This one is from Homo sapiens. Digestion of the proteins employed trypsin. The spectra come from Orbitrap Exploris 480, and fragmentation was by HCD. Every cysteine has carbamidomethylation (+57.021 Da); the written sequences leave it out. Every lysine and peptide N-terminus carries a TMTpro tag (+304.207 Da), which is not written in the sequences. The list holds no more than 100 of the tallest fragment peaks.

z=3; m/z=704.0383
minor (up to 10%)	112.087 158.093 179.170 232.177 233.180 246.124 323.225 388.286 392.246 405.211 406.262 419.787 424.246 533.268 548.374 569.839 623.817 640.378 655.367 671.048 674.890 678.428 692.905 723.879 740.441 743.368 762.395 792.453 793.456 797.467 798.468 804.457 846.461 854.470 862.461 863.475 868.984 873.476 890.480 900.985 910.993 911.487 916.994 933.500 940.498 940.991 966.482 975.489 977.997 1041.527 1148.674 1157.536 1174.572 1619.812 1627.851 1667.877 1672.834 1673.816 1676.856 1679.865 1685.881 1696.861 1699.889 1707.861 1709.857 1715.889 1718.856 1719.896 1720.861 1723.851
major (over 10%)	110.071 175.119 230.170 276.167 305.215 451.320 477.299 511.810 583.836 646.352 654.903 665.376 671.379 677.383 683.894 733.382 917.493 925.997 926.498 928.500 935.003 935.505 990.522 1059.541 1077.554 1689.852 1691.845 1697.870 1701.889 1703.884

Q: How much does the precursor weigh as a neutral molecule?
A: By the relation M = (m/z − 1.00728) × 3, M is 2109.093 Da.

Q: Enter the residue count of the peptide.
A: 13 residues in total.

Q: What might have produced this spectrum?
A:
1) TKDS[+79.9663]GSISLQETR (near certain)

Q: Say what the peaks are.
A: 175.119: y1+ +R; 276.167: y2+ +T; 405.211: y3+ +E; 533.268: y4+ +Q; 646.352: y5+ +L; 733.382: y6+ +S; 846.461: y7+ +I; 933.500: y8+ +S; 990.522: y9+ +G; 406.262: b1+ +T; 419.787: b2++ +K; 477.299: b3++ +D; 158.093: y1-NH3+; 1059.541: y10-H3PO4+; 1174.572: y11-H3PO4+; 511.810: b4-H3PO4++; 583.836: b6-H3PO4++; 623.817: b6-H2O++; 640.378: b7-H3PO4++; 683.894: b8-H3PO4++; 723.879: b8-H2O++; 740.441: b9-H3PO4++; 868.984: b11-H3PO4++; 671.379: prec-H3PO4+++; 112.087: imm R-NH3; 305.215: tag ion

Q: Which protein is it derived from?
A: STE20-like serine/threonine-protein kinase (SLK, Q9H2G2), residues 774 to 786.

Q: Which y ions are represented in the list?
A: y1, y2, y3, y4, y5, y6, y7, y8 and y9.